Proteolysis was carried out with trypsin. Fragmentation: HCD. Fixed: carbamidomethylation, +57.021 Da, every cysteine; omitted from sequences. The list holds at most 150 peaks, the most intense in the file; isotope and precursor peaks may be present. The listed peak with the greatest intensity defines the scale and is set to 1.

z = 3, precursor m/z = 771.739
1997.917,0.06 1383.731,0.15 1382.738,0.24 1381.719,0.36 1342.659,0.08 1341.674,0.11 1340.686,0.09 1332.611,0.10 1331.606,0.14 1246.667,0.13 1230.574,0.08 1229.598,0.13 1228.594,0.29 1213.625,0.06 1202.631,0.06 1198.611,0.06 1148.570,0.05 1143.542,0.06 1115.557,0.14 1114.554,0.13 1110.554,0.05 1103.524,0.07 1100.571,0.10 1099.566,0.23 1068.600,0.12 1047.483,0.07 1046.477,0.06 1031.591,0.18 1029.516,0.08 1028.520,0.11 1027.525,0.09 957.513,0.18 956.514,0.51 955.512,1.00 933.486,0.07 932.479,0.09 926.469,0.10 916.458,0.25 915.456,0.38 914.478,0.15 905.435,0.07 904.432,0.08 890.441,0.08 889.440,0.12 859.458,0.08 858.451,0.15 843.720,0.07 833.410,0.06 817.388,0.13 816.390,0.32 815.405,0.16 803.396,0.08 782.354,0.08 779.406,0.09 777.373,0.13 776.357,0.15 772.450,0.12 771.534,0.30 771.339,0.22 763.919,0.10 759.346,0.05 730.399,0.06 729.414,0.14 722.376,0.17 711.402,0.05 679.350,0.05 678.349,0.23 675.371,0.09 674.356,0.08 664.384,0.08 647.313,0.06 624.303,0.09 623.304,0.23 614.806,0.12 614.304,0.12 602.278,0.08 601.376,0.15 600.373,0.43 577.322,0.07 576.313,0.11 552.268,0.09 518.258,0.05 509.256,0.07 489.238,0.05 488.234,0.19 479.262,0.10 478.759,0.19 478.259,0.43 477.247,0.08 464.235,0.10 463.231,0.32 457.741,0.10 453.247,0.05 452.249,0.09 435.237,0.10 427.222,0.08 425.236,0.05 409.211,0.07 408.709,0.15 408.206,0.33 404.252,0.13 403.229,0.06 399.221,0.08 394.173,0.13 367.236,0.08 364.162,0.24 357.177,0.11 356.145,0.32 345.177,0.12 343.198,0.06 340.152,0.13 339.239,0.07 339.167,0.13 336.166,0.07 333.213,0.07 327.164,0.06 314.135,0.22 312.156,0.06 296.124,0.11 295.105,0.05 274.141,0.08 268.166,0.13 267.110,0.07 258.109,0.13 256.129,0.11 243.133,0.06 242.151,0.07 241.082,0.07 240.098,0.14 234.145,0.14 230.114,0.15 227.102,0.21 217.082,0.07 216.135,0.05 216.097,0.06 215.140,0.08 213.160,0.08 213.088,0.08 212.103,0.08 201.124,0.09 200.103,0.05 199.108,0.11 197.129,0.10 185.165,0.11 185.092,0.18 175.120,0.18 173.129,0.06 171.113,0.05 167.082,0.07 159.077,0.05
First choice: QEVLPEHVPSEIPEEPVAVSK
ID confidence: confident
Modifications: none | Cleavages seen: 12 of 20 | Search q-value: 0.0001 | Precursor neutral mass: 2312.195 Da
Peak annotations:
m/z 167.082: int PS-H2O
m/z 171.113: int VA
m/z 185.092: int PS
m/z 185.165: int VL-CO
m/z 197.129: int VP
m/z 199.108: int PE-CO
m/z 213.160: int VL
m/z 215.140: int EI-CO
m/z 216.135: y2-H2O
m/z 217.082: int SE
m/z 227.102: int PE
m/z 230.114: a2
m/z 234.145: y2
m/z 240.098: b2-H2O
m/z 241.082: b2-NH3
m/z 243.133: int EI
m/z 258.109: b2
m/z 267.110: int EH
m/z 268.166: int PVA
m/z 296.124: int PSE-H2O
m/z 314.135: int PSE
m/z 333.213: y3
m/z 339.167: b3-H2O
m/z 340.152: b3-NH3
m/z 356.145: int PEE
m/z 357.177: b3
m/z 364.162: int PEH
m/z 367.236: int PVAV
m/z 404.252: y4
m/z 408.206: b7-H2O++
m/z 408.709: b7-H2O++ M+1
m/z 409.211: b7-H2O++ M+2
m/z 427.222: int PSEI
m/z 452.249: b4-H2O
m/z 457.741: b8-H2O++
m/z 463.231: int PEHV
m/z 464.235: int PEHV M+1
m/z 477.247: int LPEH
m/z 478.259: y9++
m/z 478.759: y9++ M+1
m/z 479.262: y9++ M+2
m/z 552.268: int PEEPV
m/z 600.373: y6
m/z 601.376: y6 M+1
m/z 614.304: b11-H2O++
m/z 614.806: b11-H2O++ M+1
m/z 623.304: b11++
m/z 647.313: int PEHVPS
m/z 678.349: b6-H2O
m/z 679.350: b6-H2O M+1
m/z 711.402: y7-H2O
m/z 729.414: y7
m/z 815.405: b7-H2O
m/z 816.390: b7-NH3
m/z 817.388: b7-NH3 M+1
m/z 833.410: b7
m/z 858.451: y8
m/z 859.458: y8 M+1
m/z 914.478: b8-H2O
m/z 915.456: b8-NH3
m/z 916.458: b8-NH3 M+1
m/z 932.479: b8
m/z 933.486: b8 M+1
m/z 955.512: y9
m/z 956.514: y9 M+1
m/z 957.513: y9 M+2
m/z 1068.600: y10
m/z 1228.594: b11-NH3
m/z 1229.598: b11-NH3 M+1
m/z 1340.686: b12-H2O
m/z 1341.674: b12-NH3
m/z 1381.719: y13